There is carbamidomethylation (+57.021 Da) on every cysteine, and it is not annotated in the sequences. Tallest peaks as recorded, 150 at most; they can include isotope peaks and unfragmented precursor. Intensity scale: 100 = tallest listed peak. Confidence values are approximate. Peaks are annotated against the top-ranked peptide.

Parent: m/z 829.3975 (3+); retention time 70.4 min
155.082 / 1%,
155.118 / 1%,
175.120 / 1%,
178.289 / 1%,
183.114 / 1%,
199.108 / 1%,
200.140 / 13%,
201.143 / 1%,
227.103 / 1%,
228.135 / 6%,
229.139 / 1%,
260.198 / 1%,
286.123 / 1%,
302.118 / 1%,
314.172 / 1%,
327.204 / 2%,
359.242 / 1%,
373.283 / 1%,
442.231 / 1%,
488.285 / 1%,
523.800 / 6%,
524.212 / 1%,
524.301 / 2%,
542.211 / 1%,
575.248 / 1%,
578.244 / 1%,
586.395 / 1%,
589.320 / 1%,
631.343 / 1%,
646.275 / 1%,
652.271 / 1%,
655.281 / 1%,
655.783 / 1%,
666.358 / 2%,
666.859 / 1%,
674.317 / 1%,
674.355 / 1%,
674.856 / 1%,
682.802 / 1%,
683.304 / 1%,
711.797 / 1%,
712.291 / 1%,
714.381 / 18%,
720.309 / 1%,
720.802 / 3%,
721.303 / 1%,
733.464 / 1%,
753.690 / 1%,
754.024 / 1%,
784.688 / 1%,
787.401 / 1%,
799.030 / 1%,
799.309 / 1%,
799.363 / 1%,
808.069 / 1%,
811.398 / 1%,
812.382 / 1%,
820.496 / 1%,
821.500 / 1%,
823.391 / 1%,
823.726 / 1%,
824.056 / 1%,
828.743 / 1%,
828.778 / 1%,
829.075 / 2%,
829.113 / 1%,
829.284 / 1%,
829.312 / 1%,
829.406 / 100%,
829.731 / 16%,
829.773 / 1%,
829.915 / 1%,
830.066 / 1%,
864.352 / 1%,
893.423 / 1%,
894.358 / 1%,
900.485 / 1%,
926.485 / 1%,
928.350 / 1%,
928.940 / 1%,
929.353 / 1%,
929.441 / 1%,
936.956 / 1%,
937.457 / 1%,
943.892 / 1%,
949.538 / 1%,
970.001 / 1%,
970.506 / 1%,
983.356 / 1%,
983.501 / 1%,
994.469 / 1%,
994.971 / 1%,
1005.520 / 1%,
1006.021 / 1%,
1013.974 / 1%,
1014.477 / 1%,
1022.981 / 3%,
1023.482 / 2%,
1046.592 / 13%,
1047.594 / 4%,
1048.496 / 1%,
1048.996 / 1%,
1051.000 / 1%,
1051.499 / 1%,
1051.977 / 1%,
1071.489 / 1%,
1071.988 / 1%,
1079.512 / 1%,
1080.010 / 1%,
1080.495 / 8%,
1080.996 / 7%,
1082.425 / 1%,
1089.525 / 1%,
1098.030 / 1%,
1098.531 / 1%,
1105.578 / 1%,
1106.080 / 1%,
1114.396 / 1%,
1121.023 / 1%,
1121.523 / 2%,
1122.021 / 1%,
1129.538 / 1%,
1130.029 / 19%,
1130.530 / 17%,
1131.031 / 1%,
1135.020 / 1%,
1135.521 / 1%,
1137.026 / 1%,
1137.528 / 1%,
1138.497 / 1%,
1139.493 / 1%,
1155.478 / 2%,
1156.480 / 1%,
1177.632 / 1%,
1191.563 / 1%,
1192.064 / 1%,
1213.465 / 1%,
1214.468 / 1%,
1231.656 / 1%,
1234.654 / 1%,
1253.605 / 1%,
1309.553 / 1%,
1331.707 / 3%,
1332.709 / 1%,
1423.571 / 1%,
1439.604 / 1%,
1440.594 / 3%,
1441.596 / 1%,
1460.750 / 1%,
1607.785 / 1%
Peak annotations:
260.198 → y2
373.283 → y3
586.395 → y5
733.464 → y6
820.496 → y7
949.538 → y8
1046.592 → y9
523.800 → y9 2+
1177.632 → y10
589.320 → y10 2+
1234.654 → y11
1331.707 → y12
666.358 → y12 2+
1460.750 → y13
1607.785 → y14
936.956 → y16 2+
994.469 → y17 2+
1022.981 → y18 2+
1080.495 → y19 2+
1130.029 → y20 2+
753.690 → y20 3+
228.135 → b2
327.204 → b3
442.231 → b4
1155.478 → b10
578.244 → b10 2+
1309.553 → b12
655.281 → b12 2+
1440.594 → b13
720.802 → b13 2+
1013.974 → y18-H2O 2+
1048.496 → y19-CH4SO 2+
1071.489 → y19-H2O 2+
1098.030 → y20-CH4SO 2+
1121.023 → y20-H2O 2+
646.275 → b12-H2O 2+
1423.571 → b13-NH3
711.797 → b13-H2O 2+
200.140 → a2
808.069 → precursor-CH4SO 3+
823.391 → precursor-H2O 3+
823.726 → precursor-NH3 3+
155.082 → int(PG)
199.108 → int(EP-CO)
227.103 → int(EP)
286.123 → int(PGM)
575.248 → int(PESFN)
674.317 → int(PESFNV)
201.143 → a2 isotope
229.139 → b2 isotope
524.301 → y9 2+ isotope
655.783 → b12 2+ isotope
666.859 → y12 2+ isotope
721.303 → b13 2+ isotope
754.024 → y20 3+ isotope
821.500 → y7 isotope
824.056 → precursor-NH3 3+ isotope
937.457 → y16 2+ isotope
994.971 → y17 2+ isotope
1014.477 → y18-H2O 2+ isotope
1023.482 → y18 2+ isotope
1047.594 → y9 isotope
1048.996 → y19-CH4SO 2+ isotope
1071.988 → y19-H2O 2+ isotope
1080.996 → y19 2+ isotope
1098.531 → y20-CH4SO 2+ isotope
1121.523 → y20-H2O 2+ isotope
1122.021 → y20-H2O 2+ 2nd isotope
1130.530 → y20 2+ isotope
1131.031 → y20 2+ 2nd isotope
1156.480 → b10 isotope
1332.709 → y12 isotope
1441.596 → b13 isotope
Call: NIVDGN[Deamidated]HQM[Oxidation]EPGMPESFNVLLK, 0.95
Modifications: deamidation on N6 and oxidation on M9; Chemical formula: C107H168N28O36S2; Calculated mass: 2485.1617 Da; Error: +3.6 ppm; Explained intensity: 46%; Bond coverage: 17 of 21; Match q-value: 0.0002; From protein: DNA-directed RNA polymerase subunit beta (rpoB, P0A8V4); Residues: 1307-1328; Organism: Escherichia coli; Measured neutral mass: 2485.171 Da

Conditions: Species of origin: Escherichia coli. Experimental condition: fraction: peptide SEC fraction 8. Proteins were cut into peptides with trypsin. The fragmentation method was HCD, and the measurements were made on Orbitrap Fusion Lumos.